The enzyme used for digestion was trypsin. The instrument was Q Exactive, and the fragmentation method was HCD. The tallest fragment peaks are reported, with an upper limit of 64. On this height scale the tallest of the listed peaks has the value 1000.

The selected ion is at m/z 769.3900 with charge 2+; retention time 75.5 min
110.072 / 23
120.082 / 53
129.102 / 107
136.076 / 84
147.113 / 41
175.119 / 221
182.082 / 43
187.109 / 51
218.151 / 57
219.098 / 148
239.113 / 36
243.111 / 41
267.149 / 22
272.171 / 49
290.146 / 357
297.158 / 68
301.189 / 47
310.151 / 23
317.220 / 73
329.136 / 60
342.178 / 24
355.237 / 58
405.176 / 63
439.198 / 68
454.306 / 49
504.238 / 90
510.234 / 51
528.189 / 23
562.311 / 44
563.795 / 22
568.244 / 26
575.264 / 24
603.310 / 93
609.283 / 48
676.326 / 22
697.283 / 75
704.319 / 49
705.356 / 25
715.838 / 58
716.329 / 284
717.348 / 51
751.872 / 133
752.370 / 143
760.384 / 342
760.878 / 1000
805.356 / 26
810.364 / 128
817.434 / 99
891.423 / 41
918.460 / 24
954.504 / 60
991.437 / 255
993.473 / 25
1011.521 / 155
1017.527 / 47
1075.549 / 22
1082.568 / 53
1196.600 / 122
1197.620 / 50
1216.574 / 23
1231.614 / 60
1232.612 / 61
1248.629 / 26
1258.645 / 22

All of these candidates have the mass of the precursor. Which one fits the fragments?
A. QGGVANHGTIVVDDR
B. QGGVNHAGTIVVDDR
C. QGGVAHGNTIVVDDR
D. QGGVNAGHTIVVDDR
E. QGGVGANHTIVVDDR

D = QGGVNAGHTIVVDDR.

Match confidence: 99%
Peak labels: 760.878 is precursor-NH3++, 290.146 is y2, 760.384 is precursor-H2O++, 175.119 is y1, 1011.521 is y9, 1196.600 is y11, 817.434 is y7, 603.310 is y5, 504.238 is y4, 439.198 is b5-NH3, 405.176 is y3, 1232.612 is b13-NH3 13C, 954.504 is y8, 1231.614 is b13-NH3, 1082.568 is y10, 510.234 is b6-NH3, 704.319 is b8-NH3, 1017.527 is b11-NH3, 243.111 is b3, 239.113 is HT internal, 1248.629 is b13, 805.356 is b9-NH3, 705.356 is y14++, 342.178 is b4, 918.460 is b10-NH3, 110.072 is immonium H